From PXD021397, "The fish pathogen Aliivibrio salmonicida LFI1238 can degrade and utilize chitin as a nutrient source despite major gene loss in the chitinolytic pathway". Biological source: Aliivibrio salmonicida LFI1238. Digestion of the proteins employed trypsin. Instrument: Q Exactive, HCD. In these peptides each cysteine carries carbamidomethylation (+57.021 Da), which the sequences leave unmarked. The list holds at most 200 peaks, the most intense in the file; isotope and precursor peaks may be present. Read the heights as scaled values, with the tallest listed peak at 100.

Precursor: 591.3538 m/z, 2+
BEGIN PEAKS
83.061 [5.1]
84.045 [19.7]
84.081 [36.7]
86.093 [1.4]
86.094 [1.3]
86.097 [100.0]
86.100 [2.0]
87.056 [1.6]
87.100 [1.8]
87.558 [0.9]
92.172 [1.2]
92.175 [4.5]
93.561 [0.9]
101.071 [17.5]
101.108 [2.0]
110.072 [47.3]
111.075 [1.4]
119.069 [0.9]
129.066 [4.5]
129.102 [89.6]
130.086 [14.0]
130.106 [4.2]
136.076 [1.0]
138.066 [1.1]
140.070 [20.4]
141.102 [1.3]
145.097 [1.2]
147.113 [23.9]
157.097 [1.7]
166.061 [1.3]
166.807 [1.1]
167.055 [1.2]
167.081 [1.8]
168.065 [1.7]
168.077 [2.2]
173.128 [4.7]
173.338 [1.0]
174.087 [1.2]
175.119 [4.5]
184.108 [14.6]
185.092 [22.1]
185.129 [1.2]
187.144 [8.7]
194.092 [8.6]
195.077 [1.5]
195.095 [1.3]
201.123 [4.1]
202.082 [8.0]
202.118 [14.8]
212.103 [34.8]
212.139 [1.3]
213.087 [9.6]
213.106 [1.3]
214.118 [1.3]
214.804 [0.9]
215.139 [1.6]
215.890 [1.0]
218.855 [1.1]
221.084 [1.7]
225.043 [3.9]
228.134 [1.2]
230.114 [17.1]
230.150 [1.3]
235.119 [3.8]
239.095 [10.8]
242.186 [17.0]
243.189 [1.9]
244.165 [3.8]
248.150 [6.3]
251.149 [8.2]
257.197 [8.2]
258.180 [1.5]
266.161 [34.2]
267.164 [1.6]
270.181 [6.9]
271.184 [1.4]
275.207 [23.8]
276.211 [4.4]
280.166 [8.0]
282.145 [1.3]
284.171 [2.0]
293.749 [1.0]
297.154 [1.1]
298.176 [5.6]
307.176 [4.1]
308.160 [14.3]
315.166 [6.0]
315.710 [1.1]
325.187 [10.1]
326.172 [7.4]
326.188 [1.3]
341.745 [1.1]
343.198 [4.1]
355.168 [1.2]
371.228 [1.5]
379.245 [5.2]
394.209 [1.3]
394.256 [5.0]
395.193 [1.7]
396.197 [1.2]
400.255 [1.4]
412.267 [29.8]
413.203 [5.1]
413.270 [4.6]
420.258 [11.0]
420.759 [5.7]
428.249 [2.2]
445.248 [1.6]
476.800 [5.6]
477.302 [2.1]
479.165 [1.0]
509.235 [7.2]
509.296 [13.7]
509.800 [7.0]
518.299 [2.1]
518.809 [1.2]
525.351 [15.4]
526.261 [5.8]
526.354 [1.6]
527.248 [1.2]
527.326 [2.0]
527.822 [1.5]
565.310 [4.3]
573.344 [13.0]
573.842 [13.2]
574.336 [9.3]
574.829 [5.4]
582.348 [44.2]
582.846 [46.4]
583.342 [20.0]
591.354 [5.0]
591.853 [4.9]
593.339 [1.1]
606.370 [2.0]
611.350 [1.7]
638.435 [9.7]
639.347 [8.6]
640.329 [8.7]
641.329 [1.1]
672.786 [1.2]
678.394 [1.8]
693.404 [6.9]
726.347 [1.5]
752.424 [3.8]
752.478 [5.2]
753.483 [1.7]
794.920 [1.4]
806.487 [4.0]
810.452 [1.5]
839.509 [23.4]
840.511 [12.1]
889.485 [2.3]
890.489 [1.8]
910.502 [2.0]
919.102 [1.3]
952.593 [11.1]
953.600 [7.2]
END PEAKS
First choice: QTISNIIHKK (prob. 99%)
PTMs: none
Chemical formula: C52H92N16O15
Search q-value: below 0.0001
From protein: Phospho-2-dehydro-3-deoxyheptonate aldolase (aroF, B6EGC3)
Measured neutral mass: 1180.693 Da
Peak identities: 84.045 Q-17 immonium, 84.081 K-17 immonium, 86.097 L/I immonium, 87.056 N immonium, 87.100 L/I immonium M+1, 101.071 a1, 101.108 K immonium, 110.072 H immonium, 111.075 H immonium M+1, 129.102 y1-18, 130.086 y1-17, 130.106 y1-18 M+1, 147.113 y1, 173.128 IS-28 internal, 174.087 SN-28 internal, 187.144 TI-28 internal, 201.123 IS internal, 202.082 SN internal, 202.118 a2, 212.103 b2-18, 213.087 b2-17, 213.106 b2-18 M+1, 215.139 TI internal, 228.134 NI internal, 230.114 b2, 251.149 IH internal, 257.197 y2-18, 258.180 y2-17, 266.161 HK internal, 267.164 HK internal M+1, 275.207 y2, 276.211 y2 M+1, 297.154 ISN-18 internal, 315.166 ISN internal, 325.187 b3-18, 326.172 b3-17, 326.188 b3-18 M+1, 343.198 b3, 379.245 IHK internal, 394.256 y3-18, 412.267 y3, 413.203 b4-17, 413.270 y3 M+1, 420.258 y7^2+, 420.759 y7^2+ M+1, 428.249 ISNI internal, 445.248 b8-18^2+, 476.800 y8^2+, 477.302 y8^2+ M+1, 509.296 b9-18^2+, 509.800 b9-18^2+ M+1, 518.299 b9^2+, 518.809 y9-17^2+, 525.351 y4, 526.261 b5-18, 526.354 y4 M+1, 527.248 b5-17, 527.326 y9^2+, 582.348 precursor-18^2+, 582.846 precursor-17^2+, 583.342 precursor-17^2+ M+1, 591.354 precursor^2+, 591.853 precursor^2+ M+1, 638.435 y5, 639.347 b6-18, 640.329 b6-17, 641.329 b6-17 M+1, 752.424 b7-18, 752.478 y6, 753.483 y6 M+1, 839.509 y7, 840.511 y7 M+1, 889.485 b8-18, 890.489 b8-18 M+1, 952.593 y8, 953.600 y8 M+1